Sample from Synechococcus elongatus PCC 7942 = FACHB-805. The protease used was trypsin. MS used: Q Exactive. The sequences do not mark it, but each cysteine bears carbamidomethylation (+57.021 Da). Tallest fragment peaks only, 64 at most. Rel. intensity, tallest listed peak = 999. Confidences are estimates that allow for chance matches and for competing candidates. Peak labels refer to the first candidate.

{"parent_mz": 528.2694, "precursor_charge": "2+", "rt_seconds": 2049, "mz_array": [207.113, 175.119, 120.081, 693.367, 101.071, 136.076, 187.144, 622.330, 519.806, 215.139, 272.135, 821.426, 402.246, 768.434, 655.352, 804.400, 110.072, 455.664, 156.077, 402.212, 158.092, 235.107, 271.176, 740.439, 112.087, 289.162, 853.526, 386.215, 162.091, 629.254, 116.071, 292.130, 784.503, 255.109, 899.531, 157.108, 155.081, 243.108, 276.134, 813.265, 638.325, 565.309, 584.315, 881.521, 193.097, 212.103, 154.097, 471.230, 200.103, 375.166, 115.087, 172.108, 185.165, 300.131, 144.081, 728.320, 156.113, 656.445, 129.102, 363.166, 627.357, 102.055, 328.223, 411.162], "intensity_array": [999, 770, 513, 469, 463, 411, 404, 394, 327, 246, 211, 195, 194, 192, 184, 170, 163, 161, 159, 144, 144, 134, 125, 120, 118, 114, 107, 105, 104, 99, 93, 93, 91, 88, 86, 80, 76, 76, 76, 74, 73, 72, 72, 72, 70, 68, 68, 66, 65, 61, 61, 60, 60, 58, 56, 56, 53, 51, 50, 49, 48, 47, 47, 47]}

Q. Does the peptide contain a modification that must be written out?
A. No modification to report.

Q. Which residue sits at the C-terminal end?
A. Residue: arginine (R).

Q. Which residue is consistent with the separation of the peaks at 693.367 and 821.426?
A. The step is 128.059; glutamine (Q) has residue mass 128.059 and matches it.

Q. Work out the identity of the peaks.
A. 175.119 -> y1 | 289.162 -> y2 | 402.246 -> y3 | 565.309 -> y4 | 622.330 -> y5 | 693.367 -> y6 | 821.426 -> y7 | 235.107 -> b2 | 363.166 -> b3 | 157.108 -> y1-H2O | 158.092 -> y1-NH3 | 272.135 -> y2-NH3 | 804.400 -> y7-NH3 | 207.113 -> a2 | 172.108 -> int. QA-CO | 200.103 -> int. QA | 276.134 -> int. FQ | 292.130 -> int. AGY | 101.071 -> Imm-Q | 112.087 -> Imm-R-NH3 | 120.081 -> Imm-F | 136.076 -> Imm-Y

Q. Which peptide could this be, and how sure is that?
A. SFQAGYINR 0.99

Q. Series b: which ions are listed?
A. b2 and b3.